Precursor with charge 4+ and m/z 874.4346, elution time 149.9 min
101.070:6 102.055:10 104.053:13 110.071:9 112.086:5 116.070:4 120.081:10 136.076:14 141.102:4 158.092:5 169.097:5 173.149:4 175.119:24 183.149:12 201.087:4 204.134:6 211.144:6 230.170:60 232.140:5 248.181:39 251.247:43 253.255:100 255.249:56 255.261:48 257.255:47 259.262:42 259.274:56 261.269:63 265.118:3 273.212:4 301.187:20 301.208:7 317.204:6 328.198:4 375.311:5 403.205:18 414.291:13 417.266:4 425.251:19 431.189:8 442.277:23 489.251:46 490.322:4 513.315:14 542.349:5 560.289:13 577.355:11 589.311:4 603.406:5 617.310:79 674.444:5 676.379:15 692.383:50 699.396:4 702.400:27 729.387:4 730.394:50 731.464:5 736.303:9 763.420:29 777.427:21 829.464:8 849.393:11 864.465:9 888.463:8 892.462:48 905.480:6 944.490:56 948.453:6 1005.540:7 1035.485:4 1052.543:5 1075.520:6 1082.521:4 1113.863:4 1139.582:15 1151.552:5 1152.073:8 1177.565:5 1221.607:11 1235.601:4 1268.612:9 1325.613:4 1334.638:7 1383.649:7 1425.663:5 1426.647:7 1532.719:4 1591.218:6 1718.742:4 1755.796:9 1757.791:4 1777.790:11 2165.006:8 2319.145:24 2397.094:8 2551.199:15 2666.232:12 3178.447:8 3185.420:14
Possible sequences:
1. [+229.1629]-SGDAGIVDMTPSK[+229.1629]PMC[+57.0215]VESFQTYAPLGR + a sodium ion in place of a proton (+21.982 Da) (site open)	0.90
Source protein: Elongation factor 1-alpha (EF1-alpha, Q6BD10)
Location: 396-423
Measured neutral mass: 3493.709 Da
Marked peaks: immonium Q (101.070), immonium M (104.053), immonium R-NH3 (112.086), immonium F (120.081), immonium Y (136.076), y1-NH3 (158.092), y1 (175.119), intact tag (230.170), y2 (232.140), b1 (317.204), y3-NH3 (328.198), y4-NH3 (425.251), y4 (442.277), b3 (489.251), y5 (513.315), int(PSK[+229.1629]) (542.349), b4 (560.289), a5 (589.311), b5 (617.310), y6 (676.379), a6 (702.400), b6 (730.394), y7 (777.427), b7 (829.464), y8-NH3 (888.463), y8 (905.480), b8 (944.490), y9 (1052.543), b9 (1075.520), y10 (1139.582), y18-NH3^2+ (1151.552), y15 (1777.790), y18 (2319.145), y21 (2666.232)

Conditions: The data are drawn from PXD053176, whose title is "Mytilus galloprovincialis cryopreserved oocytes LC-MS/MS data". This sample is of Mytilus galloprovincialis origin. Sample details: material: oocytes; multiplexed conditions: seawater control, DMSO 1.5 M, ethylene glycol 1.5 M, each cryoprotectant with flash freezing or monitored slow freezing; fraction: 6. Protein cleavage by trypsin. Acquisition instrument: LTQ Orbitrap Elite.